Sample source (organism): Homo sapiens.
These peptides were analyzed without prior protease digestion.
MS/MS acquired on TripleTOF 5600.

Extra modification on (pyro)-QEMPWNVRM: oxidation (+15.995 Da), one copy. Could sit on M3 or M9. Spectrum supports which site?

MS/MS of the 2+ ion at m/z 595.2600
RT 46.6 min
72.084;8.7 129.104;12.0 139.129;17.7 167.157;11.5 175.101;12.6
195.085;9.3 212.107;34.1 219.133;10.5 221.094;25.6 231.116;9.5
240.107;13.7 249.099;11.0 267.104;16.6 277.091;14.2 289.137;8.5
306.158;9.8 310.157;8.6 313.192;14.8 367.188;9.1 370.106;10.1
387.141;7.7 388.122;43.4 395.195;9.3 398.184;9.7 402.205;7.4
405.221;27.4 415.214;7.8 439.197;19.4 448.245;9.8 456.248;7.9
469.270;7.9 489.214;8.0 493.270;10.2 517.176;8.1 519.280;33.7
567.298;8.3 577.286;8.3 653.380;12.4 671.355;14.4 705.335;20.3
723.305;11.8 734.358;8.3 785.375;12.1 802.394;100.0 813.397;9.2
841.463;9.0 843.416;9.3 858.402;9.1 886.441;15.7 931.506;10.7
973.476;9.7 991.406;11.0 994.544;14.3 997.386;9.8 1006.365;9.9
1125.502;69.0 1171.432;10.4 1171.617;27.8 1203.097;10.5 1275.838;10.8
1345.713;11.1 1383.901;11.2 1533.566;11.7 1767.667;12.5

(pyro)-QEM(ox)PWNVRM, modified at M3. M3 fits b3+ at 388.122, y4+ at 519.280 and y6+ at 802.394; the alternative, M9, fails to.

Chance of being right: 0.99
Annotation:
* 289.137 = y2-NH3+
* 306.158 = y2+
* 370.106 = b3-H2O+
* 388.122 = b3+
* 398.184 = int. PWN
* 405.221 = y3+
* 519.280 = y4+
* 705.335 = y5+
* 785.375 = y6-NH3+
* 802.394 = y6+